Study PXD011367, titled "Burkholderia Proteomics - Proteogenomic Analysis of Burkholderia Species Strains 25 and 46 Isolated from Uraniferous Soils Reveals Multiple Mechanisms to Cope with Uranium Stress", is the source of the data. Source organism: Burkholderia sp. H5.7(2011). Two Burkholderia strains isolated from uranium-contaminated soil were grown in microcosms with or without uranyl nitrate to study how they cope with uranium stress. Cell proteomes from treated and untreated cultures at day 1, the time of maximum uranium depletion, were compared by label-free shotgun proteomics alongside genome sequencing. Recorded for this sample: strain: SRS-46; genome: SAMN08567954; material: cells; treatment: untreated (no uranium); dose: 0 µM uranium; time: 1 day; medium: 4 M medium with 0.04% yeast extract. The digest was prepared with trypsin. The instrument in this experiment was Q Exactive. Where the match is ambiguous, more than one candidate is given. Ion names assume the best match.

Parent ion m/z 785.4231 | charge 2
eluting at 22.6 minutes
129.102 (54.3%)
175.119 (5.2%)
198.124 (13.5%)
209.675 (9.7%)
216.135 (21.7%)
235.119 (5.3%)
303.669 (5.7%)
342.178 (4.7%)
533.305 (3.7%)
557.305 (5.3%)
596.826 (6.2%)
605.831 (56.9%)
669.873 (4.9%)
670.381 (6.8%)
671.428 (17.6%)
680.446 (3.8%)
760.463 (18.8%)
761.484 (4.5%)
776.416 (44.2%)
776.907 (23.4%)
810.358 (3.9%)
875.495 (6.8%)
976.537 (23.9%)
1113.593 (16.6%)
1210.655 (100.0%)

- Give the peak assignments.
  y_1+ +R 175.119, y_5+ 533.305, y_7+ +KV 760.463, y_8+ +D 875.495, y_9+ +T 976.537, y_10+ +H 1113.593, y_10++ 557.305, y_11+ +P 1210.655, y_11++ 605.831, y_12++ +K 669.873, y_11-H2O++ 596.826, b_4-H2O+ 342.178, precursor-H2O++ 776.416, precursor-NH3++ 776.907, internal SK-H2O 198.124, internal SK 216.135, internal PH 235.119, y_12++ isotope 670.381

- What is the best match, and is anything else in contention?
  GSSKPHTDKVGSITR
Est. probability: 99%

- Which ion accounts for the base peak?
  The peak at m/z 1210.655 belongs to y_11+, i.e. the last 11 residues (PHTDKVGSITR), charge 1+.

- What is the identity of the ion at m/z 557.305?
  The peak at m/z 557.305 belongs to y_10++, i.e. the last 10 residues (HTDKVGSITR), charge 2+.

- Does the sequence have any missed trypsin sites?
  1 (after K9).